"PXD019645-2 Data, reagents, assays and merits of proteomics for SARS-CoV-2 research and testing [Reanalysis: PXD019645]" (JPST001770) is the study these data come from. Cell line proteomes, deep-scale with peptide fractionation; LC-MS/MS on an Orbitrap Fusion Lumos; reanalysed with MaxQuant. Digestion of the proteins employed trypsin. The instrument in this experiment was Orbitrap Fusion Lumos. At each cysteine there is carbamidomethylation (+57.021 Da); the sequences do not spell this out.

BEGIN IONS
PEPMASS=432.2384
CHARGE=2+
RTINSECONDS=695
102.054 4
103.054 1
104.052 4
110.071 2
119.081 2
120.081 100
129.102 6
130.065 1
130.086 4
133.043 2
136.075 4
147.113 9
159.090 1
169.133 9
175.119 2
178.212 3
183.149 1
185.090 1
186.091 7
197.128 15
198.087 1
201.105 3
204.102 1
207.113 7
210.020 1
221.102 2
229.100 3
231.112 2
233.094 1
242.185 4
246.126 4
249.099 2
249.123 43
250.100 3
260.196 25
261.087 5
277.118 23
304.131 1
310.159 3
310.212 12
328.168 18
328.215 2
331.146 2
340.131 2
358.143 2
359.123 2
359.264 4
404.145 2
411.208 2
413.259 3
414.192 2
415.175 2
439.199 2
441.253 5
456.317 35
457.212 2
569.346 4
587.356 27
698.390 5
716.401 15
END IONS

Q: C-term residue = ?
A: That is lysine (K).

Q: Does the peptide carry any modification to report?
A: None.

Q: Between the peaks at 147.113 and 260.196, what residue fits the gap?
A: That is a gap of 113.083, so it matches leucine or isoleucine (L/I) (residue mass 113.084).

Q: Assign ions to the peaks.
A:
147.113 y1 +K
260.196 y2 +L
359.264 y3 +V
456.317 y4 +P
587.356 y5 +M
716.401 y6 +E
277.118 b2 +FE
129.102 y1-18
130.086 y1-17
242.185 y2-18
698.390 y6-18
249.123 a2
169.133 PV-28 internal
197.128 PV internal
201.105 MP-28 internal
229.100 MP internal
310.212 PVL internal
328.168 MPV internal
340.131 EMP-18 internal
358.143 EMP internal
441.253 MPVL internal
457.212 EMPV internal
102.054 E immonium
104.052 M immonium
120.081 F immonium

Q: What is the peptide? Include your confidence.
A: FEMPVLK (very high, 99%)